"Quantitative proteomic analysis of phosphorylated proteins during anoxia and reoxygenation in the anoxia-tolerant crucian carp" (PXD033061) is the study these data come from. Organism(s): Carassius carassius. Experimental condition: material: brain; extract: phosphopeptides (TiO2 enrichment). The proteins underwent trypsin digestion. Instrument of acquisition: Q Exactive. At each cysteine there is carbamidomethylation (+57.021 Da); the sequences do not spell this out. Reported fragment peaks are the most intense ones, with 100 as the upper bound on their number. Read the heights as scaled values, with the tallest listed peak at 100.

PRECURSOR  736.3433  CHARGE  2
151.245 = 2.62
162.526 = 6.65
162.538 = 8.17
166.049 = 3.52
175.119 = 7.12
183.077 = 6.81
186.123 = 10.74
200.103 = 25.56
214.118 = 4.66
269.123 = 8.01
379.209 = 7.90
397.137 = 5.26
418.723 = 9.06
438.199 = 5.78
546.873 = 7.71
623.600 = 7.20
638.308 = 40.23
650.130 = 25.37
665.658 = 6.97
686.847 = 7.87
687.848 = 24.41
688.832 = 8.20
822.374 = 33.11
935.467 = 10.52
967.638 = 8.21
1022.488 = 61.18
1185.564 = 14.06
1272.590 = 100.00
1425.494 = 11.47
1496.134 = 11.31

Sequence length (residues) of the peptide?
The peptide has 13 residues.

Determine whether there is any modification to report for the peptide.
No, there is none to report.

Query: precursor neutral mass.
Neutral mass = 2 × (m/z − 1.00728) = 1470.672 Da.

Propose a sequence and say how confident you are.
1. AQSYSLNAEEGFR, 99%

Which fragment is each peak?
{"1272.590": "y11", "1022.488": "y9", "822.374": "y7", "200.103": "b2", "1185.564": "y10", "935.467": "y8", "269.123": "b3-18", "379.209": "y3", "175.119": "y1", "183.077": "b2-17"}

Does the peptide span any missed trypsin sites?
The peptide contains none.

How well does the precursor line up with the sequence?
Compared with the calculated m/z (736.3442), the error amounts to -1.3 ppm.

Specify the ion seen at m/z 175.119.
It is y1 at m/z 175.119: the last residue (R), charge 1+.

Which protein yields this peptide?
Glutamate receptor (Q90279, Carassius auratus), residues 289 to 301 (shared; other genes: 1).